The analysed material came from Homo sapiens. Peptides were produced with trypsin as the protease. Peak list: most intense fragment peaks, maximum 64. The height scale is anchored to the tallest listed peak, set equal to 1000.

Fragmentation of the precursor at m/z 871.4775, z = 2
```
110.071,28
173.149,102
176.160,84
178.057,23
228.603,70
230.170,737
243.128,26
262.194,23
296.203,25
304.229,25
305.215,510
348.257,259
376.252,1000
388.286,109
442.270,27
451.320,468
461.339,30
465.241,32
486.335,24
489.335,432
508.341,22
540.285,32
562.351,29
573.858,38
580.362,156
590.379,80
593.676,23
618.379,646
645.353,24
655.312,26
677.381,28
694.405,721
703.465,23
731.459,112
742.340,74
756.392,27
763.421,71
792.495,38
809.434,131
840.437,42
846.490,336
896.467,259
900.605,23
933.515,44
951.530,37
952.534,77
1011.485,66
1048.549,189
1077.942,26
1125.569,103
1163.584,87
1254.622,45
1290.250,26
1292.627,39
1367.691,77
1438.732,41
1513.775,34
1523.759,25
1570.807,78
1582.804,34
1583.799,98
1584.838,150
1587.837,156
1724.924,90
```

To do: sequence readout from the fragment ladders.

The uncharged mass of the precursor at m/z 871.4775 (2+) is 1740.940 Da.

The y ladder begins at 19.018 (water plus a proton) and is read from the C-terminus:
y1 451.320: +432.302 = K(+304.21)
y2 580.362: +129.042 = E
y3 694.405: +114.043 = N
y4 809.434: +115.029 = tentatively D
y5 896.467: +87.033 = S
y6 1011.485: +115.018 = D
The whole peptide (MH+) lies 730.46 above the last y ion, matching a gap that this step does not resolve

Series: b; read from: N-terminus; start: a proton (1.007):
b1 376.252: +375.245 = A with the terminal +304.21
b2 489.335: +113.083 = L/I
b3 618.379: +129.044 = E
b4 731.459: +113.080 = L/I
b5 846.490: +115.031 = D
b6 933.515: +87.025 = S
b7 1048.549: +115.034 = tentatively D
Remaining mass between the last b ion and MH+ - H2O: 675.39 = a gap that this step does not resolve

These steps get as far as [+304.2071]-ALELDS<115.034>NEK[+304.2071], leaving the gaps open. Read L as L or I.

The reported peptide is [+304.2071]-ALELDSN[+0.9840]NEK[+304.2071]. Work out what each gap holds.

Gap 115.034 -> N[+0.9840] (115.027)
Calculated mass 1740.939 Da; observed 1740.940 Da.

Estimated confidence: 99%
Peak labels:
305.22  intact tag
348.26  a1
376.25  b1
451.32  y1
461.34  a2
489.34  b2
562.35  y2-H2O
580.36  y2
590.38  a3
618.38  b3
677.38  y3-NH3
694.41  y3
703.47  a4
731.46  b4
809.43  y4
846.49  b5
896.47  y5
933.52  b6
1011.49  y6
1048.55  b7